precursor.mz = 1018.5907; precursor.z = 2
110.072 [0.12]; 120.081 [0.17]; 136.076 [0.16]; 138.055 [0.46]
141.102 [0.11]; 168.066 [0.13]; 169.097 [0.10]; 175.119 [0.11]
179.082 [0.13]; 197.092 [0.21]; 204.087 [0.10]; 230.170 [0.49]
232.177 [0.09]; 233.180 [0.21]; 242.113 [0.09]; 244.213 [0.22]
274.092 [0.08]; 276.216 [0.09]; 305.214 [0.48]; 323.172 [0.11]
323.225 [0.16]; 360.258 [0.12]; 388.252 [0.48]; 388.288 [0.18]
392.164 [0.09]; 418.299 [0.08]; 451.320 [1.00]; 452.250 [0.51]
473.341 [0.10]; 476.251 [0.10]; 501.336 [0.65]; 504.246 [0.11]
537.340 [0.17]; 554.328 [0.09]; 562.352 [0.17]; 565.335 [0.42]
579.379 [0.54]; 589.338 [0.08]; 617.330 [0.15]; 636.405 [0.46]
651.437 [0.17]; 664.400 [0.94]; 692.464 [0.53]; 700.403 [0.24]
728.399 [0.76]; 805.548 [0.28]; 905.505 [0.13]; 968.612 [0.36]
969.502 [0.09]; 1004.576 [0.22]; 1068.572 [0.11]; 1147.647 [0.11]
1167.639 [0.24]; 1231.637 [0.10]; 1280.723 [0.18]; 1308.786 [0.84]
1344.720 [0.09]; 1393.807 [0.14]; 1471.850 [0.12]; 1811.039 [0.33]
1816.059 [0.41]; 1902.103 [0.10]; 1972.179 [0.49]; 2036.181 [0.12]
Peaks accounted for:
451.32 → y1
579.38 → y2
692.46 → y3
805.55 → y4
968.61 → y5
1308.79 → y9
1471.85 → y10
452.25 → b1
565.34 → b2
728.40 → b3
969.50 → b6
1068.57 → b7
1231.64 → b8
1344.72 → b9
562.35 → y2-NH3
501.34 → b2-CH4SO
664.40 → b3-CH4SO
905.51 → b6-CH4SO
1004.58 → b7-CH4SO
1167.64 → b8-CH4SO
1280.72 → b9-CH4SO
1393.81 → b10-CH4SO
537.34 → a2
700.40 → a3
2036.18 → precursor
242.11 → internal PGS
504.25 → internal PGSVY
617.33 → internal PGSVYL
136.08 → imm(Y)
305.21 → intact tag
Match: [TMTpro]-M[Oxidation]LYPGSVYLLQK[TMTpro]
Reliability: 99%
Modified residues: a TMTpro tag on the N-terminus, oxidation on M1 and a TMTpro tag on K12
Monoisotopic mass: 2035.1673 Da
Precursor mass error: -0.2 ppm
Explained intensity: 61%
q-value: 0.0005
Protein match: Phosphatidylserine lipase ABHD16A (ABHD16A, O95870)
Taxon: Homo sapiens
Precursor neutral mass: 2035.167 Da

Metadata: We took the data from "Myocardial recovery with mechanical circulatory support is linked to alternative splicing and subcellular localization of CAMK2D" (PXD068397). Organism(s): Homo sapiens. For digestion, trypsin was used. The data come from Q Exactive HF-X. Fragment peaks have been charge-reduced to 1+ wherever their charge could be determined.